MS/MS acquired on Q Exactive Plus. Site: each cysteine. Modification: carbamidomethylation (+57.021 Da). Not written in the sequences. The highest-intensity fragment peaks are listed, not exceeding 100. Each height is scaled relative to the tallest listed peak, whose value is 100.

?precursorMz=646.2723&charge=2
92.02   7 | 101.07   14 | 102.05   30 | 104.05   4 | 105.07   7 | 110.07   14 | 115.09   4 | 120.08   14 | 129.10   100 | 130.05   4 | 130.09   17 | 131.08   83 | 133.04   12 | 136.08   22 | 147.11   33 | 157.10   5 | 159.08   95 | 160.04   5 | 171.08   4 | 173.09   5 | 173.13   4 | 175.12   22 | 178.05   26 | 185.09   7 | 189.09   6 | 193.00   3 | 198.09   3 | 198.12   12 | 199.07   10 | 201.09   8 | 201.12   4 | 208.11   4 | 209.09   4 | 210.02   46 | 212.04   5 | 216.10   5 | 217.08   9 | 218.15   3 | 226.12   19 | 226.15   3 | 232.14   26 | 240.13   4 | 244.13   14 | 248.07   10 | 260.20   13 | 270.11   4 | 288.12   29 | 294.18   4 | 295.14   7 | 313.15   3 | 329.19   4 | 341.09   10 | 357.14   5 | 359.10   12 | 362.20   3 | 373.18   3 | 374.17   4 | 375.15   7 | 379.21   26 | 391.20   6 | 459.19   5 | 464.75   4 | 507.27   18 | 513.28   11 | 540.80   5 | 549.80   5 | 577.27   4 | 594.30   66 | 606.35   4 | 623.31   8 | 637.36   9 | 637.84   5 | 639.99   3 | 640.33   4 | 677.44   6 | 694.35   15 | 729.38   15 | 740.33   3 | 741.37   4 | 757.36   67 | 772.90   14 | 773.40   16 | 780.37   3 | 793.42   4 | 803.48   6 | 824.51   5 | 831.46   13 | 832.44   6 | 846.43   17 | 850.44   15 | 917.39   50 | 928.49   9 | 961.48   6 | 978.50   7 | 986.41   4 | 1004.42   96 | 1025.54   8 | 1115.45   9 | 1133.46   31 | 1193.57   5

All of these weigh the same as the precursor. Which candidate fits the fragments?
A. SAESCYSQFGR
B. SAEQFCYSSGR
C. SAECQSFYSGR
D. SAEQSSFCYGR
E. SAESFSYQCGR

SAESCYSQFGR, choice A.

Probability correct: 99%
Assigned peaks: 175.12: y1, 232.14: y2, 379.21: y3, 507.27: y4, 594.30: y5, 757.36: y6, 917.39: y7, 459.19: y7^2, 1004.42: y8, 1133.46: y9, 159.08: b2, 288.12: b3, 375.15: b4, 577.27: y5-NH3, 740.33: y6-NH3, 986.41: y8-H2O, 1115.45: y9-H2O, 270.11: b3-H2O, 357.14: b4-H2O, 131.08: a2, 173.09: int(AE-CO), 189.09: int(ES-CO), 198.09: int(SQ-H2O), 199.07: int(ES-H2O), 201.09: int(AE), 216.10: int(SQ), 217.08: int(ES), 248.07: int(SC), 101.07: Imm-Q, 102.05: Imm-E, 120.08: Imm-F, 133.04: Imm-C(cam), 136.08: Imm-Y